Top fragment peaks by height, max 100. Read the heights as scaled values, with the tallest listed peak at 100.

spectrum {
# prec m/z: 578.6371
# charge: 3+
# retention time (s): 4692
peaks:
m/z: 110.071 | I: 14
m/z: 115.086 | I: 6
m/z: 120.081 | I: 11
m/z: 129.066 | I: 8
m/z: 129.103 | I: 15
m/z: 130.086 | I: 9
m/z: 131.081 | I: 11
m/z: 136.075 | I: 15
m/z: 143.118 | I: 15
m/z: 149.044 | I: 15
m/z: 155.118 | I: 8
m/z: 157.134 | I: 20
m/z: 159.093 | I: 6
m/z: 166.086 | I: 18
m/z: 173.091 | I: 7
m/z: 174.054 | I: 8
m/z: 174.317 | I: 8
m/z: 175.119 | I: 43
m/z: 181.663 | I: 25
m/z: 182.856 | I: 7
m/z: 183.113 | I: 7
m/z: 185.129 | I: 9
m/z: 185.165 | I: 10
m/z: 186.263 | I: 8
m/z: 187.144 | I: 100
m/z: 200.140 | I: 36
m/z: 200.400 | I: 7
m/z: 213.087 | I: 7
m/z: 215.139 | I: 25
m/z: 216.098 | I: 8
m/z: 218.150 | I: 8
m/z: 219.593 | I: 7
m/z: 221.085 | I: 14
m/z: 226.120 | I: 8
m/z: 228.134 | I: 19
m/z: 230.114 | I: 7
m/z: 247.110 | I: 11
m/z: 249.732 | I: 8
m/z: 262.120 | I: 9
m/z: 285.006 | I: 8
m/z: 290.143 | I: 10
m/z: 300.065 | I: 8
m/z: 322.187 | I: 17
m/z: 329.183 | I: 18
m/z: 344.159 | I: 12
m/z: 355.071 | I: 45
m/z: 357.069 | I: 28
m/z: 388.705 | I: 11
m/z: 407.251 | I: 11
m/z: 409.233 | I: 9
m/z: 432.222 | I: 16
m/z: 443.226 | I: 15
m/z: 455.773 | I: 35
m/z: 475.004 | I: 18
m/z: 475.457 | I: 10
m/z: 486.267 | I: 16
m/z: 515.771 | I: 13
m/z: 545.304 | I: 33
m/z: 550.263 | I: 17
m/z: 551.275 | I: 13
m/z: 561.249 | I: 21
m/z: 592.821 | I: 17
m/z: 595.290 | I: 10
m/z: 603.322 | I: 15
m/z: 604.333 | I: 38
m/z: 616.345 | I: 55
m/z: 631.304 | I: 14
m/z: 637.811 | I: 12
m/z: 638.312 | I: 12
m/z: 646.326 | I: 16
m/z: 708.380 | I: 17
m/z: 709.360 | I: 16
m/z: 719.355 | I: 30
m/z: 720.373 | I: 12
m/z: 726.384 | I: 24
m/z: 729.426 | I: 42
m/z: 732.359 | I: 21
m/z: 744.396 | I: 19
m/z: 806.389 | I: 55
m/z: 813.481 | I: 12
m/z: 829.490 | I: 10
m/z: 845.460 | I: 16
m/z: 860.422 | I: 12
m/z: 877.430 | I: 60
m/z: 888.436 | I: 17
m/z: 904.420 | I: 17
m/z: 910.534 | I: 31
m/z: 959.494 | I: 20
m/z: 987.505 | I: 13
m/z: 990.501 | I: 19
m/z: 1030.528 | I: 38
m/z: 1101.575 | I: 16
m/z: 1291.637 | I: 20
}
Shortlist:
1. TNQVSTILASDGSEIAK | 99%
Elemental formula: C72H124N20O29; Calculated monoisotopic mass: 1732.8843 Da; Intensity explained: 21%; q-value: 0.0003; Species: Mycobacterium tuberculosis; Observed mass: 1732.889 Da; Order not fixed by the main ion series: T1-N2, S5-T6, G12-I15, A16-K17
Fragment annotation: 129.103 y1-H2O, 130.086 y1-NH3, 200.140 y2-H2O, 216.098 b2, 218.150 y2, 344.159 b3, 443.226 b4, 604.333 y6, 631.304 b6, 719.355 y7, 726.384 b7-H2O, 744.396 b7, 806.389 y8, 877.430 y9, 990.501 y10

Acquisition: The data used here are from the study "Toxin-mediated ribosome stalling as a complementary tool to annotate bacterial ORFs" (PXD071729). Sample organism: Mycobacterium tuberculosis H37Rv. Digested with trypsin. The experiment used Orbitrap Eclipse as its mass spectrometer.